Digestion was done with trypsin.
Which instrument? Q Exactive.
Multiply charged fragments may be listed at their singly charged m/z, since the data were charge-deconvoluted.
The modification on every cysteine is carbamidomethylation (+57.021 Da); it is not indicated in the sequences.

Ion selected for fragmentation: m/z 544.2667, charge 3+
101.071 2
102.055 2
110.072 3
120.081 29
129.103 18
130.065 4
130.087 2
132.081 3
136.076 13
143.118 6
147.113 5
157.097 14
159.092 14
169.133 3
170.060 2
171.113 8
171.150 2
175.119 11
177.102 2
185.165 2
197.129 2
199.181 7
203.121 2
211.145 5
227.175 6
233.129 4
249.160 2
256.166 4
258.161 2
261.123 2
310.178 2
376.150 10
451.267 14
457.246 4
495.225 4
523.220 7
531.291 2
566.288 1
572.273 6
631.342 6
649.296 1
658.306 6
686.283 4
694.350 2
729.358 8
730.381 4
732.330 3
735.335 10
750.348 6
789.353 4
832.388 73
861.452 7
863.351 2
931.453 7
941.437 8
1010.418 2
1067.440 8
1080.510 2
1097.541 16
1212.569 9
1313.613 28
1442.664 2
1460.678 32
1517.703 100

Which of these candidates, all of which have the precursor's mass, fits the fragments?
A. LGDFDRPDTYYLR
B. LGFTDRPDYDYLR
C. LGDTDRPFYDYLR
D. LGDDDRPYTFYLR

Final answer: B, LGFTDRPDYDYLR.

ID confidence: confident
Labelled peaks:
mz,ion
175.119,y1 +R
451.267,y3 +YL
566.288,y4 +D
729.358,y5 +Y
941.437,y7 +PD
1097.541,y8 +R
1212.569,y9 +D
1313.613,y10 +T
1460.678,y11 +F
1517.703,y12 +G
171.113,b2 +LG
1080.510,y8-NH3
1442.664,y11-H2O
750.348,y12-H2O++
143.118,a2
376.150,int PDY
120.081,imm F
136.076,imm Y